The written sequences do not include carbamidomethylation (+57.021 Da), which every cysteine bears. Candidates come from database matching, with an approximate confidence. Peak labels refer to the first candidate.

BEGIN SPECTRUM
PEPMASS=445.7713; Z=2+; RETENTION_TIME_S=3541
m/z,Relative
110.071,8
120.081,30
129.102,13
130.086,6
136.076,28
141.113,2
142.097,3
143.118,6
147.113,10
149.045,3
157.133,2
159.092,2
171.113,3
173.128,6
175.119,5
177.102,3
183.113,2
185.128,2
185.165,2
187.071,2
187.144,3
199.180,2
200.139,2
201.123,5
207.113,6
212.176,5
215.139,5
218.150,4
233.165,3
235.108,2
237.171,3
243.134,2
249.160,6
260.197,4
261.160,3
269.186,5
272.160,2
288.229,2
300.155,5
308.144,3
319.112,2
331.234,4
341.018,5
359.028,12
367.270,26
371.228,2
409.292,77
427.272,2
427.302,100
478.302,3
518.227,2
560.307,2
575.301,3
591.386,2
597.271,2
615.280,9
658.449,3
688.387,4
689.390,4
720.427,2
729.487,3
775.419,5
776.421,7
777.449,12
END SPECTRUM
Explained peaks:
  147.11 y_1
  218.15 y_2
  331.23 y_3
  478.30 y_4
  591.39 y_5
  720.43 y_6
  777.45 y_7
  171.11 b_2
  300.16 b_3
  560.31 b_5
  129.10 y_1-H2O
  130.09 y_1-NH3
  200.14 y_2-H2O
  201.12 y_2-NH3
  143.12 a_2
  272.16 a_3
  120.08 immonium F
Interpretation: IGEIFLAK (confident, 99%)
PTMs: none | Calculated monoisotopic mass: 889.5273 Da | Precursor error: +0.8 ppm | Intensity explained: 22% | Bond coverage: 7 of 7 | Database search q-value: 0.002 | Measured neutral mass: 889.528 Da | Residues whose order the peaks leave open: none

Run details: The proteins underwent trypsin digestion. Spectra from Orbitrap Exploris 480, fragmentation method HCD.